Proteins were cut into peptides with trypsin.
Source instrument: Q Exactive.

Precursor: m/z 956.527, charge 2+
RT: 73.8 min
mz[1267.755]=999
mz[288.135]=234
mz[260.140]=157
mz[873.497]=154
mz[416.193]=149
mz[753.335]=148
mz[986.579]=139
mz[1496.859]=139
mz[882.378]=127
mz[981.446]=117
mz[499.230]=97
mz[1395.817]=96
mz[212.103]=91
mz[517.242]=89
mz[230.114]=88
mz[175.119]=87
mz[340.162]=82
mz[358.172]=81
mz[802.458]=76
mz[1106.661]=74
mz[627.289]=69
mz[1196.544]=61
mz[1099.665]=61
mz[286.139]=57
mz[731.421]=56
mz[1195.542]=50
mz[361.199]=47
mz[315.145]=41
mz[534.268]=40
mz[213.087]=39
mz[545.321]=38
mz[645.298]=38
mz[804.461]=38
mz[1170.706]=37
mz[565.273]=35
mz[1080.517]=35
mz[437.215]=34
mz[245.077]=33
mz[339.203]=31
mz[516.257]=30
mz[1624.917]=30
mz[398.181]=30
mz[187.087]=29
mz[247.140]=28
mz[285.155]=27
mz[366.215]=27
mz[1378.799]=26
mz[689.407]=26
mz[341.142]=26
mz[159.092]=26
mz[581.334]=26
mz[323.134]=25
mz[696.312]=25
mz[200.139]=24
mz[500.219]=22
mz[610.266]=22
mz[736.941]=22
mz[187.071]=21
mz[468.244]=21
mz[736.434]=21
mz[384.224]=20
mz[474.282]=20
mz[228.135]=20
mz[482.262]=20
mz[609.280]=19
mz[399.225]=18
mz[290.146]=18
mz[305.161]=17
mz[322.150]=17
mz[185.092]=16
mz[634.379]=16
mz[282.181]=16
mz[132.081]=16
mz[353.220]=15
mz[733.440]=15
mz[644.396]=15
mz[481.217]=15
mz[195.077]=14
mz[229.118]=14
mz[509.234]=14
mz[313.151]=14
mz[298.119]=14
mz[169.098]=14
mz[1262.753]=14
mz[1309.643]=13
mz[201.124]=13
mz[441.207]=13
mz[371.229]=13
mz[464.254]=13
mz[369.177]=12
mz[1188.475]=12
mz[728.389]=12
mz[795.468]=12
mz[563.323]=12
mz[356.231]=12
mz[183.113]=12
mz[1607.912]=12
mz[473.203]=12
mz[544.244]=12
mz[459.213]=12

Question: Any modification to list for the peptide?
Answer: No, there is none to report.

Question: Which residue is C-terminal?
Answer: Arginine, R.

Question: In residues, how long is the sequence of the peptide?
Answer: 17 residues long.

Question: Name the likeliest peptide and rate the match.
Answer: TWQTQPALLAASVAIWR (99%)

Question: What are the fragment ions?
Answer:
1267.755,y12
288.135,b2
260.140,a2
873.497,y8
416.193,b3
986.579,y9
1496.859,y14
499.230,b4-H2O
1395.817,y13
212.103,internal QT-H2O
517.242,b4
230.114,internal QT
175.119,y1
340.162,internal QTQ-H2O
358.172,internal QTQ
802.458,y7
627.289,b5-H2O
1099.665,y10
731.421,y6
361.199,y2
315.145,internal WQ
545.321,y4
645.298,b5
1170.706,y11
1624.917,y15
398.181,b3-H2O
689.407,y13-H2O++
159.092,Imm-W
500.219,b4-NH3
474.282,y3
634.379,y12++
282.181,internal PAL
169.098,internal PA
371.229,internal SVAI
544.244,internal WQTQ
Probably co-isolated: EGVITVEEGTGLEDELDVVEGMQFDR (3+), giving b2 187.071, b3 286.139, y2 290.146, b4 399.225, y3 437.215, y4 565.273, y5 696.312, b7 728.389, y6 753.335, y7 882.378, y8 981.446, y9 1080.517, y10 1195.542